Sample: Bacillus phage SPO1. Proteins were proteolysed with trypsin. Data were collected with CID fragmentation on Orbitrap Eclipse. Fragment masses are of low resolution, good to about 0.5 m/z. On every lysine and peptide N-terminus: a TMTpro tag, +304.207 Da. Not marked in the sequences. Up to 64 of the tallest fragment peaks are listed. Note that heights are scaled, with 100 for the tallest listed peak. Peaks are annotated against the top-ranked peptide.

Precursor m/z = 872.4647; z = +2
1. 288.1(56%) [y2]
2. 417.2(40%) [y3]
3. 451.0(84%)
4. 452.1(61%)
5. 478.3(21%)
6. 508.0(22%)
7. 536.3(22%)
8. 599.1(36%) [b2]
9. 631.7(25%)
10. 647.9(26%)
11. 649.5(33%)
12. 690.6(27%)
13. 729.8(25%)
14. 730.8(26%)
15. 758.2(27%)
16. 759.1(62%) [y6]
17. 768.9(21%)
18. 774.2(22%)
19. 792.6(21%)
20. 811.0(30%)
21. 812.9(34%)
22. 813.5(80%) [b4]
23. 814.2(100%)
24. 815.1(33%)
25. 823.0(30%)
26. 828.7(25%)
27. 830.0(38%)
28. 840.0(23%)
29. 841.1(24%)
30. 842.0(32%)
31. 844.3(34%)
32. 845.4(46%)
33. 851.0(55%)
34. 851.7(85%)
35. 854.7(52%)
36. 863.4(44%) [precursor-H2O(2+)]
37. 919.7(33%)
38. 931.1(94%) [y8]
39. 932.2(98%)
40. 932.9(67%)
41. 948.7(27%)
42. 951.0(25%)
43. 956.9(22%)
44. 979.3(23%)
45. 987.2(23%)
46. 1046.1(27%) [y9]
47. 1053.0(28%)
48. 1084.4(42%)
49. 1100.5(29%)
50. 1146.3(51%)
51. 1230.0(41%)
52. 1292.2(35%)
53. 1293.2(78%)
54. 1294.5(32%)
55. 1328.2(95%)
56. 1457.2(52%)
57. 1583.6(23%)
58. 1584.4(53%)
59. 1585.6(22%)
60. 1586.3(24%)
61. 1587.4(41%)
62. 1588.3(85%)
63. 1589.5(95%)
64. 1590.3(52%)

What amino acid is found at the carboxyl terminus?
That is arginine (R).

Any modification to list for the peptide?
None to report.

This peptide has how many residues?
The peptide is 12 residues long.

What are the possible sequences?
FFVDTANIDEIR 0.99

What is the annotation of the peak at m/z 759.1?
Ion y6 is the peak at m/z 759.1: the last 6 residues (NIDEIR), charge 1+.

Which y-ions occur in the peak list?
y2, y3, y6, y8 and y9.

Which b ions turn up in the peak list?
b2 and b4.

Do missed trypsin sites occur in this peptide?
None present.